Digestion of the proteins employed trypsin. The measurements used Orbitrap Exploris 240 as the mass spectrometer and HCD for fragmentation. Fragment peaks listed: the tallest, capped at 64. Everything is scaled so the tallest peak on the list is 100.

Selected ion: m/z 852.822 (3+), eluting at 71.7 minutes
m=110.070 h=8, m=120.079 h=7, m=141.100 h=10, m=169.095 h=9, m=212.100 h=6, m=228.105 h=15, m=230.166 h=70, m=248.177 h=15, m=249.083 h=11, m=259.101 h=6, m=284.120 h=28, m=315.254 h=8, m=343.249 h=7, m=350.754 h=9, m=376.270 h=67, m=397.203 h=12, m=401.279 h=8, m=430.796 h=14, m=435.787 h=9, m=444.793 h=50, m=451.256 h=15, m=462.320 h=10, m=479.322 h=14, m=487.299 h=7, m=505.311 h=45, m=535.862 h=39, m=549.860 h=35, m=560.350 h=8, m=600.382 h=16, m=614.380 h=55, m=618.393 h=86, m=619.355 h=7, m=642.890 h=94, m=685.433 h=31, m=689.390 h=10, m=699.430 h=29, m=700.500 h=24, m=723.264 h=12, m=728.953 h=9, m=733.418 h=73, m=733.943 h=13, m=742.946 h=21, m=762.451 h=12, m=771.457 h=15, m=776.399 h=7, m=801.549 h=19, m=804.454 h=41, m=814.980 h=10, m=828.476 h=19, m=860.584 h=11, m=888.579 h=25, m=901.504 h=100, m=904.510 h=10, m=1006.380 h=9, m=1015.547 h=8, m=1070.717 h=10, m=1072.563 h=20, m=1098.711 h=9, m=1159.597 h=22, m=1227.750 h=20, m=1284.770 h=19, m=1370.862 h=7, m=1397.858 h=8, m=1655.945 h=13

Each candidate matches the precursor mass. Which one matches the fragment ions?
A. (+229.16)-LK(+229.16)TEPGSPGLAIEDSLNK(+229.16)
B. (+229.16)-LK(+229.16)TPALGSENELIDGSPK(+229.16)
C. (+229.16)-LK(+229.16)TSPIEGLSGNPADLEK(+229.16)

Answer: C ((+229.16)-LK(+229.16)TSPIEGLSGNPADLEK(+229.16)). Ion matches (b and y): 6 for A, 7 for B and 29 for C.

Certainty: very high
What each peak is:
mz,ion
901.504,y6
642.890,b8 2+
618.393,y3
733.418,y4
230.166,whole tag
376.270,y1
614.380,b7 2+
444.793,b4 2+
505.311,y2
804.454,y5
549.860,b6 2+
699.430,b9 2+
284.120,int(PAD)
888.579,b4
700.500,b2
1159.597,y9
742.946,b10 2+
1227.750,b7
1072.563,y8
801.549,b3
828.476,b12 2+
1284.770,b8
600.382,y3-H2O
451.256,y6 2+
771.457,b11 2+
1655.945,b12
733.943,b10-H2O 2+
762.451,b11-H2O 2+
397.203,int(PIEG)
860.584,a4
1070.717,a6
141.100,int(PA-CO)
1098.711,b6
169.095,int(PA)
435.787,b4-H2O 2+
350.754,b2 2+
401.279,b3 2+
1015.547,y7
315.254,a1
1397.858,b9
487.299,y2-H2O
343.249,b1
212.100,int(NP)
259.101,int(SGN)